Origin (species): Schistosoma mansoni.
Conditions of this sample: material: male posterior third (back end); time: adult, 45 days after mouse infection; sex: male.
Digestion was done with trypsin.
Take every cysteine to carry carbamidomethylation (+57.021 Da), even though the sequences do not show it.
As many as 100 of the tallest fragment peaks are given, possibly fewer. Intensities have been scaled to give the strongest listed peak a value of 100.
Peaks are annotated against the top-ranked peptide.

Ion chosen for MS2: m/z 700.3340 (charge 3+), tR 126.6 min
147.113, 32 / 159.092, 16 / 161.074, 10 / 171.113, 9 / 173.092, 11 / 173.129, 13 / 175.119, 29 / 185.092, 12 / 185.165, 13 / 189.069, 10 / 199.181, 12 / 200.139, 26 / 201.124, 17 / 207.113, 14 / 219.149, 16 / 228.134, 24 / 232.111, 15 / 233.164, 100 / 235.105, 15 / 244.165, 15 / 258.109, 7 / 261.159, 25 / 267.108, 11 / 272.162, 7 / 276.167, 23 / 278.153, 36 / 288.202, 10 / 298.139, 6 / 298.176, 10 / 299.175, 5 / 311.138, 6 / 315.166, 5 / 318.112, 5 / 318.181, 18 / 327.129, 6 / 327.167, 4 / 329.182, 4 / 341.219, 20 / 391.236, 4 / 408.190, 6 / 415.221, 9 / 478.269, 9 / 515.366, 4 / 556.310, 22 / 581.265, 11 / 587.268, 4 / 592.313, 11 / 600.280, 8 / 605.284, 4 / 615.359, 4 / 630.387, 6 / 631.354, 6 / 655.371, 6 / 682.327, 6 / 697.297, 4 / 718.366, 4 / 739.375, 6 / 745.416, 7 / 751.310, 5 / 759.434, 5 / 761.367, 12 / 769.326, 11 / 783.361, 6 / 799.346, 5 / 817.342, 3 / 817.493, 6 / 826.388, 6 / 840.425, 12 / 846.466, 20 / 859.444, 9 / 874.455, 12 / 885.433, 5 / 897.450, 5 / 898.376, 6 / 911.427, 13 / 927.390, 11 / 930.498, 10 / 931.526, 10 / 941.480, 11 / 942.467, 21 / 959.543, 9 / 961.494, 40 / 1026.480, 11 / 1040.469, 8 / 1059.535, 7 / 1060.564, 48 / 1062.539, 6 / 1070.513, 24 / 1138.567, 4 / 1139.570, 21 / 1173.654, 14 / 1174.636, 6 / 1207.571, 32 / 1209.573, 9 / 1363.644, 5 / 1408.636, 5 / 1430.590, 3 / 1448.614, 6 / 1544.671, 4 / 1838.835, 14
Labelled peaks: 147.113 is y1, 278.153 is y2, 391.236 is y3, 478.269 is y4, 592.313 is y5, 739.375 is y6, 840.425 is y7, 941.480 is y8, 1070.513 is y9, 1207.571 is y10, 682.327 is y12 2+, 761.367 is y14 2+, 1838.835 is y17, 261.159 is b2, 318.181 is b3, 911.427 is b17 2+, 233.164 is a2, 228.134 is internal AGV, 315.166 is internal NSI, 318.112 is internal GME
Peptide: FLGMESAGVHETTFNSIMK 99%
Elemental formula: C92H143N23O29S2
Calculated monoisotopic mass: 2097.9863 Da
Precursor error: -2.9 ppm
Protein match: Actin-2 (P53471)
Organism: Schistosoma mansoni
Precursor neutral mass: 2097.980 Da
Peptide ends: one end was not made by the enzyme
Order taken from the database: F1-L2, M4-E5, S6-A7, G8-V9